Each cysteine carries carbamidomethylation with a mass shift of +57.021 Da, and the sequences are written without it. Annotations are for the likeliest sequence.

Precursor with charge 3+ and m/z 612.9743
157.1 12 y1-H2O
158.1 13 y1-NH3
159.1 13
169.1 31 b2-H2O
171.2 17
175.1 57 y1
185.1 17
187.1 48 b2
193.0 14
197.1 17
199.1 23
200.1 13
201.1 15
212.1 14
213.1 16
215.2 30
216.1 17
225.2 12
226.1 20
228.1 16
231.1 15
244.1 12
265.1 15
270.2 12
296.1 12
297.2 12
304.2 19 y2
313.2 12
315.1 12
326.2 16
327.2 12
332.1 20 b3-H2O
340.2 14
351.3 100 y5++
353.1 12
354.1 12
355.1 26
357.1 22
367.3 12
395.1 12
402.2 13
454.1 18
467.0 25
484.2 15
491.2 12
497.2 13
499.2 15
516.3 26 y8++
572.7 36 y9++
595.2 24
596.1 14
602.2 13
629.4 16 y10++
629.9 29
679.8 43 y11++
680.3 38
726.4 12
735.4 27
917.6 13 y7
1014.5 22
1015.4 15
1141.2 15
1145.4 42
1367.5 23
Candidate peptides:
- EGYETLLNTDLRQER	0.99
Modifications: none
Calculated monoisotopic mass: 1835.9014 Da
Mass error: -0.2 ppm
Share of listed intensity explained: 33%
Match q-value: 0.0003
Source protein: Xylose isomerase (xylA, Q7A9X4)
Position in protein: 192-206
Taxon: Escherichia coli
Neutral mass: 1835.901 Da
Order taken from the database: E1-G2, Y3-E4, T9-D10, L11-Q13

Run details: Sample organism: Escherichia coli. Sample conditions: material: cells. The protein sample was treated with trypsin for digestion. Instrument = Orbitrap Fusion Lumos. Expect fragment mass errors of up to 0.5 m/z.